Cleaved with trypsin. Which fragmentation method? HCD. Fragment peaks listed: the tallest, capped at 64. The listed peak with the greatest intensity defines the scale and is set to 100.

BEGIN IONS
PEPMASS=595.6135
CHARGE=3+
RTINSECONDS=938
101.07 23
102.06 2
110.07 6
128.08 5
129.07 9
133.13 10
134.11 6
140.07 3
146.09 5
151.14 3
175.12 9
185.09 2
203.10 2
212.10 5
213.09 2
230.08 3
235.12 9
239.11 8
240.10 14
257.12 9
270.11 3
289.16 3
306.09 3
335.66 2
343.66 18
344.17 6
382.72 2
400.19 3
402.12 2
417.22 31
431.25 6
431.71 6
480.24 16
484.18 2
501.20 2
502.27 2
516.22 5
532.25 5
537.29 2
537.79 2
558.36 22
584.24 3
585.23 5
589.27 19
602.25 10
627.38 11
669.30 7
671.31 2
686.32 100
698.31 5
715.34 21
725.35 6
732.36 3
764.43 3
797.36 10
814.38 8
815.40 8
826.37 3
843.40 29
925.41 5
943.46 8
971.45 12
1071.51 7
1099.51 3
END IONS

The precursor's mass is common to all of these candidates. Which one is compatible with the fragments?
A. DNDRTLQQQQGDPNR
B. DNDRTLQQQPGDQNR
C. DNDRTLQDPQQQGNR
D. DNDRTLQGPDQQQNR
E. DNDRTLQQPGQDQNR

DNDRTLQQQPGDQNR, choice B. Matched fragment ions of the b and y series: 12 for A, 15 for B, 7 for C, 8 for D and 11 for E.

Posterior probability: 99%
Assignments:
175.12 → y1
289.16 → y2
417.22 → y3
532.25 → y4
589.27 → y5
686.32 → y6
343.66 → y6^2
814.38 → y7
230.08 → b2
501.20 → b4
602.25 → b5
715.34 → b6
843.40 → b7
971.45 → b8
1099.51 → b9
400.19 → y3-NH3
669.30 → y6-NH3
797.36 → y7-NH3
925.41 → y8-NH3
484.18 → b4-NH3
584.24 → b5-H2O
585.23 → b5-NH3
698.31 → b6-NH3
826.37 → b7-NH3
815.40 → a7
943.46 → a8
1071.51 → a9
257.12 → internal-QQ
270.11 → internal-PGD
101.07 → immonium Q